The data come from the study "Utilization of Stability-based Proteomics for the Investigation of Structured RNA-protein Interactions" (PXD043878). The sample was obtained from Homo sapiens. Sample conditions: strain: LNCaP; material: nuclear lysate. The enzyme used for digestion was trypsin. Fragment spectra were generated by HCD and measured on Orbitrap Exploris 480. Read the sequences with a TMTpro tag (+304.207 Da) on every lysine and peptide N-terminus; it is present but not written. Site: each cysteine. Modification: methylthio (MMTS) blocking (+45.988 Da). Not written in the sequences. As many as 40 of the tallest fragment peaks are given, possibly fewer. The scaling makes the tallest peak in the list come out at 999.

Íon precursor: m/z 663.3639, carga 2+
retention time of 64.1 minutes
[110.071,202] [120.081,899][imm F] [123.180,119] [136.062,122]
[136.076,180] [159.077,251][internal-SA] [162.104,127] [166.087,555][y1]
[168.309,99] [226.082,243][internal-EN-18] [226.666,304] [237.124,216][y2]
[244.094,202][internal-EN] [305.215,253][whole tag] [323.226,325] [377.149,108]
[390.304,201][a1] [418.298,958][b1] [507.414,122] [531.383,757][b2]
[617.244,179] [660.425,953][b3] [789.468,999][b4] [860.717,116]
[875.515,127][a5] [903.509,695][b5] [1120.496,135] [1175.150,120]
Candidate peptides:
- LLEENVSAF, 0.99
PTMs: only the fixed ones; Cleavages seen: 7 of 8; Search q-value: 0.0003; Protein: Structural maintenance of chromosomes protein 4 (SMC4, Q9NTJ3); Taxon: Homo sapiens; Neutral mass: 1324.713 Da; Specificity: one end was not made by the enzyme; Stretches of unproven order: V6-S7